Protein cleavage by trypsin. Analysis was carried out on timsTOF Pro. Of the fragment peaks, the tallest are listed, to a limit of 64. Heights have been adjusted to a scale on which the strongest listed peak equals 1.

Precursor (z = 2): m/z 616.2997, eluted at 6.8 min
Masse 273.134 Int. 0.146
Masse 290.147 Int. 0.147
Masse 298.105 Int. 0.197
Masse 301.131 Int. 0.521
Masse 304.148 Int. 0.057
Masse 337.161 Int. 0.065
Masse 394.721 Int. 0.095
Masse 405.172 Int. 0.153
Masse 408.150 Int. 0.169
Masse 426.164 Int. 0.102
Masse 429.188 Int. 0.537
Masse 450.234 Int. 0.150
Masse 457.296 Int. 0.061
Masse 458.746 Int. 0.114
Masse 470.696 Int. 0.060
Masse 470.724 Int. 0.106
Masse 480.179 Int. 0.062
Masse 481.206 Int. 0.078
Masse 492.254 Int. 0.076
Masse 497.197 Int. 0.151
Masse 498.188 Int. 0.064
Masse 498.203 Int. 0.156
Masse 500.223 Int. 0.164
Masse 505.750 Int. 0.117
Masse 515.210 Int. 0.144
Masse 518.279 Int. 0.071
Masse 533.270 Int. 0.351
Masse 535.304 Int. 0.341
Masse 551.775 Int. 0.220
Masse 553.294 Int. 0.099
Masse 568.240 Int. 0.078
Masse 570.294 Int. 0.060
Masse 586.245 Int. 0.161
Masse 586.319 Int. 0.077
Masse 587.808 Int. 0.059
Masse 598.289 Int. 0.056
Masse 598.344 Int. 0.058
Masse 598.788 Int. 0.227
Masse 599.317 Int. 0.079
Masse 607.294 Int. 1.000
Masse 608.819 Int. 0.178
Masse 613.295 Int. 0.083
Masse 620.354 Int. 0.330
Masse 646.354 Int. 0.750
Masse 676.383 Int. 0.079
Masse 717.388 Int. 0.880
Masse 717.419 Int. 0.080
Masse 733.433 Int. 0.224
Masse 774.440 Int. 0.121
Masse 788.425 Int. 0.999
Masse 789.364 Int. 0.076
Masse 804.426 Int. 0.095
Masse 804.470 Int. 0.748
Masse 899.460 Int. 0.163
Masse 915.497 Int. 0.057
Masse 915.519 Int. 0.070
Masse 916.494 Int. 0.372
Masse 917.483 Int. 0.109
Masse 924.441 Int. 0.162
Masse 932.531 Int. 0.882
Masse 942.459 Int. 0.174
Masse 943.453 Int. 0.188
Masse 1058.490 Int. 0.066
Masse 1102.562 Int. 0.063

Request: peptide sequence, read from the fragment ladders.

The precursor m/z of 616.2997 at charge 2+ translates to a neutral mass of 1230.585 Da.

The y series is read from the C-terminus and starts from water plus a proton (19.018):
y2 290.147: +271.129 = possibly D + R
y3 405.172: +115.025 = D
y4 533.270: +128.098 = K
y5 646.354: +113.084 = L/I
y6 717.388: +71.034 = A
y7 788.425: +71.037 = A
y8 916.494: +128.069 = Q
y? 1102.562: +186.068 = possibly W, or A + D, or E + G
Remaining mass between the last y ion and MH+: 129.03 = E

Beginning at a proton (1.007), read the b ions from the N-terminus:
b? 515.210: +514.203 = a gap, not read here
b? 586.245: +71.035 = A
b? 942.459: +356.214 = a gap, not read here
Difference between MH+ less water and the last b ion: 271.12 = possibly D + R

So far the sequence reads E<gap 186.068>QAALKD<gap 271.129>, with masses in place of the unread parts. Leu and Ile weigh the same, so both are written L.

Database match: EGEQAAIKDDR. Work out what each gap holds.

186.068 Da is GE, whose residues add up to 186.064.
271.129 Da is DR, whose residues add up to 271.128.
Its calculated mass is 1230.584 Da, and the precursor gives 1230.585.

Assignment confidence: very high, 99%
Peak assignments: 290.147 is y2, 298.105 is b3-H2O, 394.721 is y7²⁺, 405.172 is y3, 426.164 is b4-H2O, 450.234 is y8-NH3²⁺, 458.746 is y8²⁺, 497.197 is b5-H2O, 498.188 is b5-NH3, 515.210 is b5, 533.270 is y4, 551.775 is y10²⁺, 568.240 is b6-H2O, 586.245 is b6, 607.294 is prec-H2O²⁺, 646.354 is y5, 717.388 is y6, 788.425 is y7, 899.460 is y8-NH3, 916.494 is y8, 924.441 is b9-H2O, 942.459 is b9, 1102.562 is y10
Likely co-fragmented peptide: YHQAIYRPGK (2+), giving 301.131 is b2, 429.188 is b3, 500.223 is b4, 620.354 is y5, 733.433 is y6, 804.470 is y7, 932.531 is y8